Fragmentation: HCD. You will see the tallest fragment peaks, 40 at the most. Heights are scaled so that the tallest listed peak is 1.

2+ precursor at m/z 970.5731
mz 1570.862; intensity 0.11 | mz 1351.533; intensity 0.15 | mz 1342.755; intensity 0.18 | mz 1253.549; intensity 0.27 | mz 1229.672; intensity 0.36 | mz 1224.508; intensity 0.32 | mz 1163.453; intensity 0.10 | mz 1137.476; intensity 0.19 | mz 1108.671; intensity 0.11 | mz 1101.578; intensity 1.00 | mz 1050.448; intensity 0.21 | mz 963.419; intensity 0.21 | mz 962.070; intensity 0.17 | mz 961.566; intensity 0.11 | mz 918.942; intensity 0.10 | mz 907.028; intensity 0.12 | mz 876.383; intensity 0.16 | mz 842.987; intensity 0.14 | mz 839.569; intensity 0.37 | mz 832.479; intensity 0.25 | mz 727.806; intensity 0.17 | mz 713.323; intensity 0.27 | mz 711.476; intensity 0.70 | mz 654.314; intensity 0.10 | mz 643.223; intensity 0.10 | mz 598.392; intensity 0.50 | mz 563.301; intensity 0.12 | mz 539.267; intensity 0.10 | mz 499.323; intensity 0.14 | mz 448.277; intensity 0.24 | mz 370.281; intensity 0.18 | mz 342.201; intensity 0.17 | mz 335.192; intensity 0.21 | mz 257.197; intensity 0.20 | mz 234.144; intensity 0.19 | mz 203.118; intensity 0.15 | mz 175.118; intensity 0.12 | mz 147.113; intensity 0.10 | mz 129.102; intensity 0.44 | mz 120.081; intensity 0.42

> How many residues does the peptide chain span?
Length: 18 residues.

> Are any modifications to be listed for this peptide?
None to report.

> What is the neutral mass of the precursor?
(m/z − 1.00728) × 2 = 1939.132 Da.

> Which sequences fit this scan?
KKIEVIKPGDLGVDLTSK
Assignment confidence: 0.99

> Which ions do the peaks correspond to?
{"y1-H2O": 129.102, "y1": 147.113, "y2": 234.144, "b2": 257.197, "y3": 335.192, "internal IEV": 342.201, "b3": 370.281, "y4": 448.277, "b4": 499.323, "y5": 563.301, "b5": 598.392, "b6": 711.476, "y8": 832.479, "b7": 839.569, "precursor-H2O^2": 961.566, "precursor-H2O^2 M+1": 962.070, "y11": 1101.578, "b10": 1108.671, "y12": 1229.672, "y13": 1342.755, "y15": 1570.862}

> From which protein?
Electron transfer flavoprotein subunit beta (ETFB, P38117), residues 204 to 221.

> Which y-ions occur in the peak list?
y1, y2, y3, y4, y5, y8, y11, y12, y13 and y15.